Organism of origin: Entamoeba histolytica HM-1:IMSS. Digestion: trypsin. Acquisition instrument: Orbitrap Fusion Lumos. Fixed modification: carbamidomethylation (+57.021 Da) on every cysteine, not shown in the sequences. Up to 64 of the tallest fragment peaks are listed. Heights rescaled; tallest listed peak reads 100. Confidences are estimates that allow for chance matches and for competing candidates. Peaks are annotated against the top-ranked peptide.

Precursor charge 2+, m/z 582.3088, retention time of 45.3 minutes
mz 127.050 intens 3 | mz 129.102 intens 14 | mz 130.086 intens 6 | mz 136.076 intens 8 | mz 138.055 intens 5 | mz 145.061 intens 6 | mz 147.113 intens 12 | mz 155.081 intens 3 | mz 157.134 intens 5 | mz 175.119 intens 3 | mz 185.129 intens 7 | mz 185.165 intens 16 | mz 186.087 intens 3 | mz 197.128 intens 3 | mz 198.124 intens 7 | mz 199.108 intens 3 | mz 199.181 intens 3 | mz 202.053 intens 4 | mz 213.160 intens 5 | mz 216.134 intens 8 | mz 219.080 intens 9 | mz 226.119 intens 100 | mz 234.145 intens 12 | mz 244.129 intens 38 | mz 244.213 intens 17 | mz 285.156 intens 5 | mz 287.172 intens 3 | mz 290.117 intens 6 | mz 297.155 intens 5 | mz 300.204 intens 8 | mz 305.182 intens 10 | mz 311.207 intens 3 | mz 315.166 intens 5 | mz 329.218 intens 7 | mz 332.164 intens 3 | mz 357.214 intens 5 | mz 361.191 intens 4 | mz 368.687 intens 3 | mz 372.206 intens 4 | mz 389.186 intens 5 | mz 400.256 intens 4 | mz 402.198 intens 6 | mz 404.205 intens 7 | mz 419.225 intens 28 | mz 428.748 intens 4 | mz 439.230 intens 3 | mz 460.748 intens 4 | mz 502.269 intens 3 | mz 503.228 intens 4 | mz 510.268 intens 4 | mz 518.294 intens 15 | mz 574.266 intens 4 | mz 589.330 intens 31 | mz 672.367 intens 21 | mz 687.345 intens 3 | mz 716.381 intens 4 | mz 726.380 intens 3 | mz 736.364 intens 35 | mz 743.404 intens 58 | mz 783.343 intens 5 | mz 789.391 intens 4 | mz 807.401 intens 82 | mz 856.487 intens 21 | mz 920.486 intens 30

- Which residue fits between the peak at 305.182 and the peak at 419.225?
  It works out to 114.043, which fits asparagine (N) (residue mass 114.043).

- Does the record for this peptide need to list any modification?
  Yep: oxidation on M6.

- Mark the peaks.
  y1 at 147.113 | y2 at 234.145 | y3 at 305.182 | y4 at 419.225 | y5 at 518.294 | y6 at 589.330 | y7 at 736.364 | y7(2+) at 368.687 | y8 at 807.401 | y8(2+) at 404.205 | y9 at 920.486 | y9(2+) at 460.748 | b2 at 145.061 | b3 at 244.129 | b4 at 357.214 | y1-18 at 129.102 | y1-17 at 130.086 | y3-18 at 287.172 | y4-17 at 402.198 | y7-64 at 672.367 | y8-64 at 743.404 | y8-18 at 789.391 | y8-64(2+) at 372.206 | y9-64 at 856.487 | y9-64(2+) at 428.748 | b2-18 at 127.050 | b3-18 at 226.119 | a3 at 216.134 | a4 at 329.218 | internal IA-28 at 157.134 | internal IA at 185.129 | internal VI-28 at 185.165 | internal NA at 186.087 | internal VI at 213.160 | internal AM(+15.99) at 219.080 | internal AVN at 285.156 | internal AM(+15.99)A at 290.117 | internal IAM(+15.99) at 332.164 | internal AM(+15.99)AV at 389.186

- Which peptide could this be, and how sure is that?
  GSVIAM(+15.99)AVNASK [0.99]

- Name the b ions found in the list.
  b2, b3 and b4.

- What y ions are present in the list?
  y1, y2, y3, y4, y5, y6, y7, y8 and y9.

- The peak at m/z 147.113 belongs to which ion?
  The peak at m/z 147.113 is y1: the last residue (K), charge 1+.

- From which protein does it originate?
  START domain-containing protein (EHI_161070, C4M2S3), residues 183 to 194.